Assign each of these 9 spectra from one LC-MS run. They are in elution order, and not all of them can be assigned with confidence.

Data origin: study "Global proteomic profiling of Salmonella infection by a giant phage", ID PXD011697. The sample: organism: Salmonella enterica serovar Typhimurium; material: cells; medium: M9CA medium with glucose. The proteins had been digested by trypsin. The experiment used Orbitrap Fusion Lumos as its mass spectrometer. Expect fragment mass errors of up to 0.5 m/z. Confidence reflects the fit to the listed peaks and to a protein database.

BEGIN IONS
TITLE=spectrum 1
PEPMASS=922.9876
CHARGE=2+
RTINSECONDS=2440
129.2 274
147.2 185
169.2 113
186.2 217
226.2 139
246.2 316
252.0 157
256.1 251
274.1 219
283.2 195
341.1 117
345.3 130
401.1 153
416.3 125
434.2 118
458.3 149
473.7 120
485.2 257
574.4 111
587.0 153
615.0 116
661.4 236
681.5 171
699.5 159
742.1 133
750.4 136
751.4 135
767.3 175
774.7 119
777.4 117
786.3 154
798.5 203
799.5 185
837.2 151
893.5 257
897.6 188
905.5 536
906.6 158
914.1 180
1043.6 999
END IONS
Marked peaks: {"y(1)-H2O": 129.2, "y(1)": 147.2, "y(2)": 246.2, "b(3)-H2O": 256.1, "b(3)": 274.1, "y(3)": 345.3, "y(4)": 416.3, "y(10)++": 473.7, "b(6)-H2O": 485.2, "y(6)": 574.4, "y(12)++": 615.0, "y(7)": 661.4, "y(18)++": 837.2, "precursor-H2O++": 914.1, "y(11)": 1043.6}
Proposed sequence: GDTAGTGGK[Carbamidomethyl]PATLSTGAVVK
Match confidence: 70%

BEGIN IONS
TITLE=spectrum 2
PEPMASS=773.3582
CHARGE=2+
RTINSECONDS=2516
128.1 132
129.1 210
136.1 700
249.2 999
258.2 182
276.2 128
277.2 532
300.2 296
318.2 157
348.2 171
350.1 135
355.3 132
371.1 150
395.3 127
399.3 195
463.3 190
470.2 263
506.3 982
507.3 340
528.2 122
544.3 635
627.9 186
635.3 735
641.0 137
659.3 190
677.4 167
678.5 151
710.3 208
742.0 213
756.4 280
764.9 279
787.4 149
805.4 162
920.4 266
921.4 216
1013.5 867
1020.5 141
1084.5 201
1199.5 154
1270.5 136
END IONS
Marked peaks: {"y(1)-H2O": 129.1, "a(2)": 249.2, "b(2)": 277.2, "y(3)-H2O": 300.2, "y(3)": 318.2, "b(3)": 348.2, "b(4)": 463.3, "a(5)": 506.3, "y(5)": 544.3, "y(12)++": 635.3, "y(6)": 659.3, "y(7)": 787.4}
Proposed sequence: YLADAPQQDPEGNK
Match confidence: 90%
Stretches of unproven order: Y1-L2, A5-Q7, P10-E11, G12-K14

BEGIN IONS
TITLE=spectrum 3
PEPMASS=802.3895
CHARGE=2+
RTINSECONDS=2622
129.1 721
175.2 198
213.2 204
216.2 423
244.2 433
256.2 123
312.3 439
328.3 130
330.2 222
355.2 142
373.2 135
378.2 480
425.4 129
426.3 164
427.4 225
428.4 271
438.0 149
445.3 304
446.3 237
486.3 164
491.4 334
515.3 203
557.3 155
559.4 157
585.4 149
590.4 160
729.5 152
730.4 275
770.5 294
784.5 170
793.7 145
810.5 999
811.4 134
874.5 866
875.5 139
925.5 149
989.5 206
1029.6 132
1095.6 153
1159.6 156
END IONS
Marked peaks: {"y(1)": 175.2, "b(2)": 216.2, "b(3)-H2O": 312.3, "b(3)": 330.2, "b(4)-H2O": 427.4, "y(7)++": 438.0, "b(4)": 445.3, "y(8)-H2O++": 486.3, "b(7)": 730.4, "precursor-H2O++": 793.7, "b(8)-NH3": 810.5, "b(8)-NH3 M+1": 811.4, "y(7)": 874.5, "y(7) M+1": 875.5, "y(8)": 989.5, "y(10)": 1159.6}
Proposed sequence: SKNN[Deamidated]GIDPQVM[Oxidation]VER
Match confidence: 85%
Stretches of unproven order: S1-K2, G5-I6, P8-E13

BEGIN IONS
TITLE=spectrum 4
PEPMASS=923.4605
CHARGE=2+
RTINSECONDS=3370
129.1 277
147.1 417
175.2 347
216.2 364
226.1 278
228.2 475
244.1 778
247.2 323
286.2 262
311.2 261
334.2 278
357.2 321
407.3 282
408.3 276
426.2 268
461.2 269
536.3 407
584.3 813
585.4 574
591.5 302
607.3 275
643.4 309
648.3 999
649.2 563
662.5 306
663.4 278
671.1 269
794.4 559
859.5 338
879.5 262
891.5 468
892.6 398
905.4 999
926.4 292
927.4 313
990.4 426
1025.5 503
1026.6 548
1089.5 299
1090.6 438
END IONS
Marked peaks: {"y(1)": 175.2, "a(2)": 216.2, "b(2)-H2O": 226.1, "b(2)": 244.1, "y(2)-NH3": 286.2, "b(3)": 357.2, "b(6)": 643.4, "y(5)": 648.3, "y(7)": 891.5, "y(8)": 990.4, "y(9)": 1089.5}
Proposed sequence: ENINTAIVVQDPTM[Oxidation]QR selected as M+1
Match confidence: 95%
Stretches of unproven order: E1-N2, N4-A6, Q10-D11, P12-Q15

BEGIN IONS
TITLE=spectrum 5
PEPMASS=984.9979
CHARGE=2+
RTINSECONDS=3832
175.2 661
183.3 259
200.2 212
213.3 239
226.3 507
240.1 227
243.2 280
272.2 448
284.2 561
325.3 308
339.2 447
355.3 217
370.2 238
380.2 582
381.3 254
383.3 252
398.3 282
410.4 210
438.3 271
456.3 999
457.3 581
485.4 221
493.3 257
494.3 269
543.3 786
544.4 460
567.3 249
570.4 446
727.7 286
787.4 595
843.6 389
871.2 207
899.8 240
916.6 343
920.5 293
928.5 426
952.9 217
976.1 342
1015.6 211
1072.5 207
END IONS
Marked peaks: {"y(1)": 175.2, "a(2)": 183.3, "b(3)": 339.2, "y(3)-NH3": 370.2, "a(4)": 410.4, "b(4)": 438.3, "b(5)": 567.3, "y(7)": 787.4, "y(17)-H2O++": 871.2, "y(8)": 916.6, "y(18)++": 928.5, "precursor-H2O++": 976.1, "y(9)": 1015.6}
Proposed sequence: LPQVEGTGGDVQ[Deamidated]PSSELVR
Match confidence: 90%
Stretches of unproven order: P2-Q3, G6-D10, P13-V18

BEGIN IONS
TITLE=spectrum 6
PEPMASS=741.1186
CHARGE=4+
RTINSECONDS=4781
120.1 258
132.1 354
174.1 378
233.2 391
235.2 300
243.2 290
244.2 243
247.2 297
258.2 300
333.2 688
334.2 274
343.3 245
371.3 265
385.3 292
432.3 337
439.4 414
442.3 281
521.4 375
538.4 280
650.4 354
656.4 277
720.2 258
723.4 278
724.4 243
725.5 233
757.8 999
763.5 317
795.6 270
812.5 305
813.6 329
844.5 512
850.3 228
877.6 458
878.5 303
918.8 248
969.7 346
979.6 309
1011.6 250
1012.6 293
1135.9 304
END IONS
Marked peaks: {"imm F": 120.1, "b(2)": 333.2, "b(3)": 432.3, "y(4)": 521.4, "y(5)": 650.4, "y(19)+++": 757.8, "y(6)": 763.5, "y(21)+++": 844.5, "y(14)++": 850.3, "y(15)++": 918.8, "y(8)": 979.6, "y(19)++": 1135.9}
Proposed sequence: NW[Dioxidation]VM[Oxidation]IPHVTHFDKTDITDLEAFRK
Match confidence: 85%
Stretches of unproven order: N1-W2, M4-I5, P6-T9, F11-I16, T17-D18, A21-K24

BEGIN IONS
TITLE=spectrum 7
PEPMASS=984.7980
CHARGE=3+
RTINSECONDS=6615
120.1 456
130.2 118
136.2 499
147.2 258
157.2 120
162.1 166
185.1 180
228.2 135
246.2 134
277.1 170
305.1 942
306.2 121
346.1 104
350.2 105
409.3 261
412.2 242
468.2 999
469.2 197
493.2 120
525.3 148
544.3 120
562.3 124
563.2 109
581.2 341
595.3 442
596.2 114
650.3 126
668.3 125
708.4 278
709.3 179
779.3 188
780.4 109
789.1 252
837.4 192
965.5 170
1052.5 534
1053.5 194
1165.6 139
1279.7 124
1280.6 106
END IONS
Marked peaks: {"imm F": 120.1, "imm Y": 136.2, "y(1)": 147.2, "a(1)": 162.1, "y(2)-H2O": 228.2, "y(2)": 246.2, "a(2)": 277.1, "b(2)": 305.1, "y(3)": 409.3, "b(3)": 468.2, "b(3) M+1": 469.2, "b(4)": 581.2, "y(5)": 595.3, "y(5) M+1": 596.2, "b(5)-H2O": 650.3, "b(5)": 668.3, "y(6)": 708.4, "b(6)-H2O": 779.3, "b(6)-H2O M+1": 780.4, "y(14)++": 789.1, "y(7)": 837.4, "y(8)": 965.5, "y(9)": 1052.5, "y(9) M+1": 1053.5, "y(10)": 1165.6, "y(11)": 1279.7, "y(11) M+1": 1280.6}
Proposed sequence: [Acetyl]-FDYLSESGSNFSPSLNLSQELGEYVK
Match confidence: 90%
Stretches of unproven order: F1-D2, E6-S12, P13-L15, G22-E23

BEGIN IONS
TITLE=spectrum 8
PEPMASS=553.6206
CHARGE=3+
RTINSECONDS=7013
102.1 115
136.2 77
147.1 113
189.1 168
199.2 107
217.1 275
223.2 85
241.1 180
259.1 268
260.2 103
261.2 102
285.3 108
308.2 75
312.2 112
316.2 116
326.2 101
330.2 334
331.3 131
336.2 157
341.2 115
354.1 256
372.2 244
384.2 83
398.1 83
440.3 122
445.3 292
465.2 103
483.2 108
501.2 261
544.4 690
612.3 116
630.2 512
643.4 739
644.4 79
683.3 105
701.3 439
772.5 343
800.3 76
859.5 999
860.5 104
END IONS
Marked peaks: {"y(1)": 147.1, "y(4)++": 223.2, "b(2)-H2O": 241.1, "b(2)": 259.1, "y(2)": 260.2, "y(3)": 331.3, "b(3)-H2O": 354.1, "b(3)": 372.2, "y(4)": 445.3, "b(4)-H2O": 483.2, "b(4)": 501.2, "y(5)": 544.4, "b(5)-H2O": 612.3, "b(5)": 630.2, "y(6)": 643.4, "b(6)-H2O": 683.3, "b(6)": 701.3, "y(7)": 772.5, "b(7)": 800.3, "y(8)": 859.5, "y(8) M+1": 860.5}
Proposed sequence: [Acetyl]-ESIEEAVSEVVNALK
Match confidence: 90%
Stretches of unproven order: E1-S2

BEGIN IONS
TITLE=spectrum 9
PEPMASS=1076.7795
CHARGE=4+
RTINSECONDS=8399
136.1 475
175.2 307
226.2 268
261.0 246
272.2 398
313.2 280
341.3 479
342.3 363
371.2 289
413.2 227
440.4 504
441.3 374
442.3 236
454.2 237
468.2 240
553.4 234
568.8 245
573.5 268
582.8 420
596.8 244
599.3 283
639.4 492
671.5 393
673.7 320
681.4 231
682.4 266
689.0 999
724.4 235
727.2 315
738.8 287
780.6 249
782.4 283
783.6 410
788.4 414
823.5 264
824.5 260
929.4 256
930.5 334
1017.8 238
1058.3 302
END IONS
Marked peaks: {"imm Y": 136.1, "y(1)": 175.2, "b(3)": 371.2, "y(3)-NH3": 468.2, "b(11)++": 582.8, "b(12)++": 639.4, "y(5)": 671.5, "b(13)++": 689.0, "b(14)++": 738.8, "b(15)++": 788.4, "b(16)++": 823.5, "b(20)++": 1017.8}
Proposed sequence: KLEEHGALANTIVVVATASESAALQYLAPYAGC[Carbamidomethyl]AM[Dioxidation]GEYFR
Match confidence: 35%